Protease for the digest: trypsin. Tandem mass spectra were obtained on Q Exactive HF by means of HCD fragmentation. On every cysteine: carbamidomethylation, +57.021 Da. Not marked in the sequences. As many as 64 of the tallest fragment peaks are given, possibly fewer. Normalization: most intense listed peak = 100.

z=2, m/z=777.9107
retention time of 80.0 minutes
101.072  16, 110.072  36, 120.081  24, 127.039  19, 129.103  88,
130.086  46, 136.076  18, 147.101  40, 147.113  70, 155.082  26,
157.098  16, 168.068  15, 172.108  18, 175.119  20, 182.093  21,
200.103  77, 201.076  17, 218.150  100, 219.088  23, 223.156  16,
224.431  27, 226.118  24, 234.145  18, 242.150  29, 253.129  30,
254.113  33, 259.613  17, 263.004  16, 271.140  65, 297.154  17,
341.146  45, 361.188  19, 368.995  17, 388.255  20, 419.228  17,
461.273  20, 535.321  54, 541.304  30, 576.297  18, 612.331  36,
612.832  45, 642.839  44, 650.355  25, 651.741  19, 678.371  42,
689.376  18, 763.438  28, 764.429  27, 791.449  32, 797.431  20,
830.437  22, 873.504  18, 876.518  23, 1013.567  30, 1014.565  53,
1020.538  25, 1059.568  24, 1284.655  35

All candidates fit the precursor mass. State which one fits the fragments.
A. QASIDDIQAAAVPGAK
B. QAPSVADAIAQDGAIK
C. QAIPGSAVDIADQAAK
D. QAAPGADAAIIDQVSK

(D)
b and y ions matched to peaks: 4 for A, 5 for B, 4 for C and 11 for D.

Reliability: almost certain, 99%
Peak labels: 101.07: a1+ | 129.10: y1-H2O+ | 130.09: y1-NH3+ | 147.11: y1+ | 172.11: a2+ | 182.09: b2-H2O+ | 200.10: b2+ | 226.12: int. APG | 234.15: y2+ | 253.13: b3-H2O+ | 254.11: b3-NH3+ | 271.14: b3+ | 297.15: int. AAPG | 341.15: int. PGAD | 461.27: y4+ | 576.30: y5+ | 642.84: y13++ | 678.37: y14++ | 689.38: y6+ | 873.50: y8+ | 1059.57: y10+
Probably co-isolated: KANQVHIIDFGLAK [z=2] - 218.15: y2+ | 388.26: y4+ | 535.32: y5+ | 650.36: y6+ | 763.44: y7+ | 791.45: b7+ | 876.52: y8+